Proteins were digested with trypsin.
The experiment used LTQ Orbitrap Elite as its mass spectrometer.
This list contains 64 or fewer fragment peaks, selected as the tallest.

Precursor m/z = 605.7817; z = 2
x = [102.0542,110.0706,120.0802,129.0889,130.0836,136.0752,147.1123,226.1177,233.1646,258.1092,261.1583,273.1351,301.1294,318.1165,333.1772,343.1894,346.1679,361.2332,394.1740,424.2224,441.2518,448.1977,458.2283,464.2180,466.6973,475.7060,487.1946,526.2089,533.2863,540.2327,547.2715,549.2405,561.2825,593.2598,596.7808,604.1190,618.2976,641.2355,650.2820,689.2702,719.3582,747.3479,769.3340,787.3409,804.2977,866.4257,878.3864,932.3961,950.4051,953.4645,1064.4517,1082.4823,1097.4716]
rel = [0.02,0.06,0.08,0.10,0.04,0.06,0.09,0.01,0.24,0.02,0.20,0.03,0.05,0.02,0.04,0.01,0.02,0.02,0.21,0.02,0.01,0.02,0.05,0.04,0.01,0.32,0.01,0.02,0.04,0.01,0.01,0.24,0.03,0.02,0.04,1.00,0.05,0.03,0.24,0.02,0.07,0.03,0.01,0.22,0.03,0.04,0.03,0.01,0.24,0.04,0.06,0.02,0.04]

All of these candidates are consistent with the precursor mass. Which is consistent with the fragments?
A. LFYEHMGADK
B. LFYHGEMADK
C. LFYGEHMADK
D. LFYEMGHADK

B.

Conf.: 99%
Fragment matches: {"imm. E": 102.0542, "imm. H": 110.0706, "imm. F": 120.0802, "imm. Y": 136.0752, "y1": 147.1123, "a2": 233.1646, "b2": 261.1583, "internal-YH-CO": 273.1351, "internal-YH": 301.1294, "y3": 333.1772, "y7²⁺": 394.1740, "b3": 424.2224, "internal-FYH": 448.1977, "y4": 464.2180, "y8-H2O²⁺": 466.6973, "y8²⁺": 475.7060, "internal-YHGE": 487.1946, "a4": 533.2863, "y9-H2O²⁺": 540.2327, "y9²⁺": 549.2405, "b4": 561.2825, "y5": 593.2598, "precursor-H2O²⁺": 596.7808, "b5": 618.2976, "y6": 650.2820, "b6": 747.3479, "y7-H2O": 769.3340, "y7": 787.3409, "b7": 878.3864, "y8-H2O": 932.3961, "y8": 950.4051, "b9": 1064.4517, "y9": 1097.4716}